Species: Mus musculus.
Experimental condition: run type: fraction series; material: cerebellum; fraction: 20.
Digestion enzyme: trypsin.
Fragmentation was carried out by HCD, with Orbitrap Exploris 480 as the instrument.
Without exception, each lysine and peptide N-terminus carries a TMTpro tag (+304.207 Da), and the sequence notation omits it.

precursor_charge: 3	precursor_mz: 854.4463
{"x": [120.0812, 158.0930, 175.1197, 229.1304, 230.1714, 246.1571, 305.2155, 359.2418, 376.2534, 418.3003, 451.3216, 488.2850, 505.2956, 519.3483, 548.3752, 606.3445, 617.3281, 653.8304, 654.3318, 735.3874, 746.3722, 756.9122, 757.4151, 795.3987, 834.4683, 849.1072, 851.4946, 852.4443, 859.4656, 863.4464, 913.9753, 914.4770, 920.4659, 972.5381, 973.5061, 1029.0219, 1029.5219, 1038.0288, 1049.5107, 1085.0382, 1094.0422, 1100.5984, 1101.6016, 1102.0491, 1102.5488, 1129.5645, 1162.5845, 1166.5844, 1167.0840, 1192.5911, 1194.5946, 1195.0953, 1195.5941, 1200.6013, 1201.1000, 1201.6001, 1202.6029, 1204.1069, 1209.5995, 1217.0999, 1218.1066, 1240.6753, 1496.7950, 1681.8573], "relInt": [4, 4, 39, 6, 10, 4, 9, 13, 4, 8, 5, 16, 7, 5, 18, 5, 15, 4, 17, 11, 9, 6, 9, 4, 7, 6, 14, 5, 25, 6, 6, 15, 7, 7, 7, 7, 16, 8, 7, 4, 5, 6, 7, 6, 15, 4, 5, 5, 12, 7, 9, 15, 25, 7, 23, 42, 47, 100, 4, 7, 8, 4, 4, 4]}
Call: AETEQGEQQRQLLEEELAR
Posterior probability: 0.99
Molecular formula: C100[13C]7H178N30[15N]2O40 | Mass error: +4.6 ppm | Bond coverage: 15 of 18 | Protein: Plectin (Plec, Q9QXS1) | Neutral mass: 2560.317 Da | Residues the ladder does not order: Q8-R10
Annotation: 175.1197 y1 | 246.1571 y2 | 359.2418 y3 | 488.2850 y4 | 617.3281 y5 | 746.3722 y6 | 972.5381 y8 | 1100.5984 y9 | 756.9122 y12++ | 913.9753 y15++ | 1029.0219 y17++ | 376.2534 b1 | 505.2956 b2 | 606.3445 b3 | 735.3874 b4 | 863.4464 b5 | 920.4659 b6 | 1049.5107 b7 | 795.3987 b11++ | 1102.0491 b16++ | 158.0930 y1-NH3 | 229.1304 y2-NH3 | 1681.8573 y14-NH3 | 1085.0382 y18-NH3++ | 305.2155 whole tag | 757.4151 y12++ 13C | 1101.6016 y9 13C | 1102.5488 b16++ 13C